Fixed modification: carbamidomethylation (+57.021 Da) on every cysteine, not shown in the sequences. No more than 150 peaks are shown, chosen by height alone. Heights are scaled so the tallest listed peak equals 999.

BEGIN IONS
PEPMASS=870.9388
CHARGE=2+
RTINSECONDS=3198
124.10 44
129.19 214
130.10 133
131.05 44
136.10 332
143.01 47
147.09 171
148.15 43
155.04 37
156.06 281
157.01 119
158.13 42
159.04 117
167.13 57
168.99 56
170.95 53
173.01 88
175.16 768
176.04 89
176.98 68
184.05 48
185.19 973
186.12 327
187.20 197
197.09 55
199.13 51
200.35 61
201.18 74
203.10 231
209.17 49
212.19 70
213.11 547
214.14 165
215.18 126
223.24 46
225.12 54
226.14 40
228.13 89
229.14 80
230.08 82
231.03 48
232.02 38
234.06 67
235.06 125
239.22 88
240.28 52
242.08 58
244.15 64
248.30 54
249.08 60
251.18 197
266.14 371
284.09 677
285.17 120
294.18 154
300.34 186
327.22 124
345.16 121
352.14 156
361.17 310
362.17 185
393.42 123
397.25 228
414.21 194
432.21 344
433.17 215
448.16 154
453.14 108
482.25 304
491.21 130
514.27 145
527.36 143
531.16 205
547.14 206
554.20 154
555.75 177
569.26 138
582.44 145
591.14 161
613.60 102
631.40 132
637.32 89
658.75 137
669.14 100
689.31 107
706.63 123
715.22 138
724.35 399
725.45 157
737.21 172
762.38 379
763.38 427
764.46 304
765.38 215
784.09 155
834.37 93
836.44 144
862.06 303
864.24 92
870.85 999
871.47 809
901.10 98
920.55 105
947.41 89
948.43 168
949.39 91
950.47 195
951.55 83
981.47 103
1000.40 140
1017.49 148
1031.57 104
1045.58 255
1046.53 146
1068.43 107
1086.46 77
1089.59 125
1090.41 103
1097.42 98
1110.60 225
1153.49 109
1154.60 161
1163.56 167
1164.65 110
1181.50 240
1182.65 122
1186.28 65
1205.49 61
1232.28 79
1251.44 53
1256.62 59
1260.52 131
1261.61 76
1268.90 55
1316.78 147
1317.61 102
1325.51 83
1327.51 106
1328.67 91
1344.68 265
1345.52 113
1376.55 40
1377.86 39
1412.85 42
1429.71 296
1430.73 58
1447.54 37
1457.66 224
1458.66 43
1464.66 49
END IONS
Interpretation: RAAYFDGTVEAYLHK (high, 99%)
Error: -0.0 ppm | Explained intensity: 23% | Cleavages seen: 8 of 14 | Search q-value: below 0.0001 | Source protein: Elongation factor Ts (tsf, A0QVB9) | Residues: 136-150 | Protein's organism: Mycolicibacterium smegmatis | Precursor neutral mass: 1739.863 Da | Order taken from the database: R1-A2, A3-D6, G7-V9
Assigned peaks: a1 or y1-H2O 129.19 | Imm-Y 136.10 | y1 147.09 | a2 200.35 | b2 228.13 | y2-H2O 266.14 | y2 284.09 | y3 397.25 | y5 631.40 | b6 724.35 | b6 13C 725.45 | b7-H2O 763.38 | precursor-H2O++ 862.06 | b9 981.47 | y9 1017.49 | b10 1110.60 | b11-H2O 1163.56 | b11-H2O 13C 1164.65 | b11 1181.50 | b11 13C 1182.65 | b12-NH3 1327.51 | b12-NH3 13C 1328.67 | b12 1344.68 | b12 13C 1345.52 | b13 1457.66 | b13 13C 1458.66

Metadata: The sample was prepared from Mycolicibacterium smegmatis. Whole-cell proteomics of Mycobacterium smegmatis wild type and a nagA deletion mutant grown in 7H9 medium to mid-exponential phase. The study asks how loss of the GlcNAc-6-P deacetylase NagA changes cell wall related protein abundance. The enzyme used for digestion was trypsin. Instrument: Orbitrap Fusion. Low-resolution MS/MS; allow 0.5 m/z on fragment masses.